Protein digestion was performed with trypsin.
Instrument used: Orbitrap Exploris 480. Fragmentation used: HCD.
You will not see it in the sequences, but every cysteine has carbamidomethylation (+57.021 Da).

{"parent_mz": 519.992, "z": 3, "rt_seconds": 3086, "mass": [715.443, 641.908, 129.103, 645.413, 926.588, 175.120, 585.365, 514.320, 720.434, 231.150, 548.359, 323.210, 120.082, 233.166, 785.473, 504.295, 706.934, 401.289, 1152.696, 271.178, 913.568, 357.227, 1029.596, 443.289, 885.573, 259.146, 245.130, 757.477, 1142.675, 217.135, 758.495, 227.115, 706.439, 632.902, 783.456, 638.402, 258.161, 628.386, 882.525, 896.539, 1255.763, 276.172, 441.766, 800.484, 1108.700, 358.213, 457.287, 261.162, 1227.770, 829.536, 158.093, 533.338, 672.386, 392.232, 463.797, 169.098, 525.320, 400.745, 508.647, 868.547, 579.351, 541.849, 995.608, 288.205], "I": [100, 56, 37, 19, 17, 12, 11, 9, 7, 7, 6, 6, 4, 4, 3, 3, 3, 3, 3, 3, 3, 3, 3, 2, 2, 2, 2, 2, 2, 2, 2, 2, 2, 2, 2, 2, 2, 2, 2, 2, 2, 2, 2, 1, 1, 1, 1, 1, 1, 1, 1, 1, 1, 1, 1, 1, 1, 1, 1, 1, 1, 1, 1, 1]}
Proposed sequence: KFLSRPALPFILR
Chance of being right: 99%
Modified residues: none; Matched intensity: 79%; Backbone bonds with an ion: 12 of 12; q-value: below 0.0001; Observed mass: 1556.954 Da
Ions assigned: {"y1 +R": 175.120, "y2 +L": 288.205, "y3 +I": 401.289, "y4 +F": 548.359, "y5 +P": 645.413, "y5^2+": 323.210, "y6 +L": 758.495, "y7 +A": 829.536, "y8 +P": 926.588, "y8^2+": 463.797, "y9^2+ +R": 541.849, "y10^2+ +S": 585.365, "y11^2+ +L": 641.908, "y12^2+ +F": 715.443, "b2 +KF": 276.172, "b7": 800.484, "b7^2+": 400.745, "b8 +L": 913.568, "b8^2+": 457.287, "b10^2+ +PF": 579.351, "y1-17": 158.093, "y2-17": 271.178, "y5-17": 628.386, "y9-17^2+": 533.338, "y10-17": 1152.696, "y11-18^2+": 632.902, "y12-18^2+": 706.439, "y12-17^2+": 706.934, "b2-18": 258.161, "b2-17": 259.146, "b7-17": 783.456, "b7-17^2+": 392.232, "b8-17": 896.539, "a8": 885.573, "p-17^3+": 514.320, "int PA": 169.098, "int PF-28": 217.135, "int FL-28": 233.166, "int PF": 245.130, "int FL": 261.162, "int LSR": 357.227, "int LPF": 358.213, "int FLSR": 504.295, "immonium F": 120.082}